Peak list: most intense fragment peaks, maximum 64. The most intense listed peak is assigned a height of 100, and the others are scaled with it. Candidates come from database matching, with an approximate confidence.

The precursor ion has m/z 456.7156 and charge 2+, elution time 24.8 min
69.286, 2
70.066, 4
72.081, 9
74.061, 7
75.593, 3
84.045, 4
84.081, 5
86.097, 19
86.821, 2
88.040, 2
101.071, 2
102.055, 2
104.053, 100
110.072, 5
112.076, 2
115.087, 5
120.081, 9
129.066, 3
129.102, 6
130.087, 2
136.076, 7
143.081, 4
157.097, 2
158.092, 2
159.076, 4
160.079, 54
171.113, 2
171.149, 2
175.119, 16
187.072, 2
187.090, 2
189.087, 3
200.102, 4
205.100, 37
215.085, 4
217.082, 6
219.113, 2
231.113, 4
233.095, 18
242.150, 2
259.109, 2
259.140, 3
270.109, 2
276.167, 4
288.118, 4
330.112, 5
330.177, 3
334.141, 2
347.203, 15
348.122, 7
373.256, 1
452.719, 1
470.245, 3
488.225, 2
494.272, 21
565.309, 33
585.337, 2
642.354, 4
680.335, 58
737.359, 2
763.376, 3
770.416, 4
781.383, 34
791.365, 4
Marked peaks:
175.119  y1 +R
276.167  y2 +T
347.203  y3 +A
494.272  y4 +F
565.309  y5 +A
680.335  y6 +D
781.383  y7 +T
233.095  b2 +MT
348.122  b3 +D
158.092  y1-NH3
259.140  y2-NH3
330.177  y3-NH3
763.376  y7-H2O
215.085  b2-H2O
330.112  b3-H2O
205.100  a2
159.076  DA-CO internal
187.072  DA internal
189.087  TD-CO internal
217.082  TD internal
219.113  AF internal
270.109  TDA-H2O internal
288.118  TDA internal
334.141  DAF internal
74.061  imm(T)
88.040  imm(D)
104.053  imm(M)
120.081  imm(F)
Peptide: MTDAFATR
Reliability: 99%
Mods: none
Formula: C38H61N11O13S
Calculated monoisotopic mass: 911.4171 Da
Explained intensity: 69%
Backbone bonds with an ion: 7 of 7
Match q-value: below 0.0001
Source protein: DUF481 domain-containing protein (Pden_1551, A1B2A7)
Protein positions: 272-279
Organism: Paracoccus denitrificans
Neutral mass: 911.417 Da
Stretches of unproven order: none

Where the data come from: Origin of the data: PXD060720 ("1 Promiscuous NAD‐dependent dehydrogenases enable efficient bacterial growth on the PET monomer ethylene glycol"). The specimen is from Paracoccus denitrificans SD1. The sample was digested using trypsin. Setup: Orbitrap Exploris 480, HCD.